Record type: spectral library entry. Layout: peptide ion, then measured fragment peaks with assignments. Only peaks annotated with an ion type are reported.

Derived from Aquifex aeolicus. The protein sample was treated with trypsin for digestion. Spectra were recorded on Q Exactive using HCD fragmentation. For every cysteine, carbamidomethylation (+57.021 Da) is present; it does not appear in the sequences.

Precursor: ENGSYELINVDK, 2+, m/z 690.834
226.082:56 <b(2)-H2O>
244.093:51 <b(2)>
262.138:54 <y(2)>
475.251:89 <y(4)>
588.337:55 <y(5)>
701.418:73 <y(6)>
830.464:100 <y(7)>
993.526:79 <y(8)>
Reliability: 99%

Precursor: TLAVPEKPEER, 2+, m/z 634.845
175.119:7 <y(1)>
187.144:19 <a(2)>
215.139:32 <b(2)>
286.176:52 <b(3)>
304.162:6 <y(2)>
355.199:5 <int(PEK)>
357.247:5 <a(4)>
385.247:4 <b(4)>
442.727:25 <y(7)++>
492.259:3 <y(8)++>
530.256:8 <y(4)>
658.352:7 <y(5)>
787.400:4 <y(6)>
884.446:100 <y(7)>
983.517:5 <y(8)>
1054.555:14 <y(9)>
Reliability: 99%

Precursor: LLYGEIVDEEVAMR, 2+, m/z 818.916
175.119:14 <y(1)>
187.071:3 <int(GE)>
199.180:51 <a(2)>
215.139:4 <int(EI-CO)>
221.092:14 <int(YG)>
227.175:42 <b(2)>
243.134:5 <int(EI)>
249.159:6 <int(LY-CO)>
277.155:5 <int(LY)>
300.155:11 <int(GEI)>
306.158:5 <y(2)>
334.175:5 <int(LYG)>
350.134:36 <int(YGE)>
377.195:12 <y(3)>
390.241:4 <b(3)>
399.227:3 <int(GEIV)>
447.260:4 <b(4)>
463.218:22 <int(LYGE)>
476.264:11 <y(4)>
548.309:7 <a(5)>
558.293:3 <b(5)-H2O>
576.303:13 <b(5)>
605.307:12 <y(5)>
661.392:3 <a(6)>
689.386:3 <b(6)>
716.335:3 <y(6)-H2O>
734.349:27 <y(6)>
849.376:67 <y(7)>
948.444:100 <y(8)>
1061.528:57 <y(9)>
1172.566:3 <y(10)-H2O>
1190.571:19 <y(10)>
1229.572:3 <y(11)-H2O>
1247.593:71 <y(11)>
1410.656:64 <y(12)>
1523.745:4 <y(13)>
Reliability: 99%

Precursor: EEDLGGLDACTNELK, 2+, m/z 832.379
201.123:14 <int(DL-CO)>
228.134:5 <int(LGG)>
229.118:6 <int(DL)>
231.098:14 <a(2)>
232.075:4 <int(AC)>
241.082:25 <b(2)-H2O>
244.092:4 <int(NE)>
245.078:5 <int(ED)>
259.092:12 <b(2)>
260.197:11 <y(2)>
343.161:7 <int(DLGG)>
356.109:54 <b(3)-H2O>
374.119:35 <b(3)>
415.183:5 <int(EDLG)>
469.193:6 <b(4)-H2O>
503.281:11 <y(4)>
526.218:11 <b(5)-H2O>
544.229:6 <b(5)>
583.240:13 <b(6)-H2O>
601.248:5 <b(6)>
604.333:10 <y(5)>
764.359:20 <y(6)>
835.398:29 <y(7)>
950.422:57 <y(8)>
1063.509:16 <y(9)>
1120.529:40 <y(10)>
1177.552:100 <y(11)>
1290.633:13 <y(12)>
1405.669:12 <y(13)>
Reliability: 99%

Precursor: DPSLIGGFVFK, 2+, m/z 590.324
173.128:17 <int(SL-CO)>
185.092:51 <a(2)>
195.076:12 <b(2)-H2O>
201.123:9 <int(SL)>
213.087:30 <b(2)>
262.119:13 <int(GGF)>
276.170:5 <y(2)-H2O>
280.165:6 <int(PSL-H2O)>
282.108:86 <b(3)-H2O>
294.181:40 <y(2)>
298.175:7 <int(PSL)>
300.119:54 <b(3)>
304.166:3 <int(GFV)>
361.187:18 <int(GGFV)>
375.201:5 <int(IGGF)>
375.242:9 <y(3)-H2O>
385.208:8 <a(4)>
393.250:15 <y(3)>
395.192:36 <b(4)-H2O>
413.203:17 <b(4)>
498.294:4 <a(5)>
526.286:7 <b(5)>
532.811:6 <y(10)++>
540.320:4 <y(4)>
597.339:12 <y(5)>
654.361:100 <y(6)>
767.445:99 <y(7)>
880.529:31 <y(8)>
967.561:40 <y(9)>
Reliability: 99%